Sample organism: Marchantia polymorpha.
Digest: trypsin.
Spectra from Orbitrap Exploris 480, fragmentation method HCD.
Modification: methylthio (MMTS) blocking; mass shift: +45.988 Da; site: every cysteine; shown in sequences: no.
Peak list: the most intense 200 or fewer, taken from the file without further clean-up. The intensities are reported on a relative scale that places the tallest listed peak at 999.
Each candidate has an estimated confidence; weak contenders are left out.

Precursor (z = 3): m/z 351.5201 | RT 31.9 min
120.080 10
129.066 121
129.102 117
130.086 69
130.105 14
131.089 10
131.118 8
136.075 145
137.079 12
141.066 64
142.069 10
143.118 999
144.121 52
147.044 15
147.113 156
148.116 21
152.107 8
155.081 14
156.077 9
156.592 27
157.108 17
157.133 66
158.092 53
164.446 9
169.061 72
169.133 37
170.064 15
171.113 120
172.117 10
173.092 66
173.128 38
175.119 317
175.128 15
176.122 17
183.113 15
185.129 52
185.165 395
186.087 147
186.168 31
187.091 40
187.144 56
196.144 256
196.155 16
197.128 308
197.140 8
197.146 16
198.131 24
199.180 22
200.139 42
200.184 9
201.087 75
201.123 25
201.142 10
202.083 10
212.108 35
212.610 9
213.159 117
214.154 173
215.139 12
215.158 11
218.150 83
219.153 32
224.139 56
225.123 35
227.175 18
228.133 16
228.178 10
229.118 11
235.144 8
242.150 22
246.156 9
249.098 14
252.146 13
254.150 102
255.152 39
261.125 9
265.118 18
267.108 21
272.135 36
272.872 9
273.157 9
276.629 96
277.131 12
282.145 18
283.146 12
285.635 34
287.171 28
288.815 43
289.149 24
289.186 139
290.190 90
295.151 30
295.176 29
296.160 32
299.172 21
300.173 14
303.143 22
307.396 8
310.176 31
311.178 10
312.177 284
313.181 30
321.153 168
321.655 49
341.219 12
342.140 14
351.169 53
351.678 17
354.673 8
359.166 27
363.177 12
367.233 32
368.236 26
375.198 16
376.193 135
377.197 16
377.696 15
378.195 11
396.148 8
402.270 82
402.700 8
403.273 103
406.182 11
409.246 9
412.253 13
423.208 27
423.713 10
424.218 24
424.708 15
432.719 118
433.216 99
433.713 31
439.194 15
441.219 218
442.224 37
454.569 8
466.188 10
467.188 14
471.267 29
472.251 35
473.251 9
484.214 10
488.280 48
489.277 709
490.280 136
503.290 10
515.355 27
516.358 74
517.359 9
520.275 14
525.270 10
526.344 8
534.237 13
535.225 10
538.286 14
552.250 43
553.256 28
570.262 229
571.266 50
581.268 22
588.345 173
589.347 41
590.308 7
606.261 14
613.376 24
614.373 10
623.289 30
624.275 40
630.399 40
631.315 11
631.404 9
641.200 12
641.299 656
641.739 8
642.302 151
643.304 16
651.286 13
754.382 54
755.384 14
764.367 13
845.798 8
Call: GLQIAEEHR, 0.99
Modifications: none | Molecular formula: C44H73N15O15 | Calculated mass: 1051.5411 Da | Share of listed intensity explained: 44% | Neutral mass: 1051.538 Da
Labelled peaks: 175.119 -> y1+; 312.177 -> y2+; 156.592 -> y2++; 441.219 -> y3+; 570.262 -> y4+; 285.635 -> y4++; 641.299 -> y5+; 321.153 -> y5++; 754.382 -> y6+; 171.113 -> b2+; 299.172 -> b3+; 412.253 -> b4+; 157.108 -> y1-H2O+; 158.092 -> y1-NH3+; 295.151 -> y2-NH3+; 423.208 -> y3-H2O+; 212.108 -> y3-H2O++; 552.250 -> y4-H2O+; 276.629 -> y4-H2O++; 623.289 -> y5-H2O+; 624.275 -> y5-NH3+; 432.719 -> y7-H2O++; 282.145 -> b3-NH3+; 143.118 -> a2+; 157.133 -> int. IA-CO; 173.092 -> int. AE-CO; 185.129 -> int. IA; 201.087 -> int. AE; 214.154 -> int. LQ-CO; 242.150 -> int. LQ; 249.098 -> int. EH-H2O; 267.108 -> int. EH; 396.148 -> int. EEH; 467.188 -> int. AEEH; 144.121 -> a2+ M+1; 172.117 -> b2+ M+1; 176.122 -> y1+ M+1; 212.610 -> y3-H2O++ M+1; 215.158 -> int. LQ-CO M+1; 277.131 -> y4-H2O++ M+1; 313.181 -> y2+ M+1; 321.655 -> y5++ M+1; 442.224 -> y3+ M+1; 553.256 -> y4-H2O+ M+1; 571.266 -> y4+ M+1; 642.302 -> y5+ M+1; 643.304 -> y5+ M+2; 755.384 -> y6+ M+1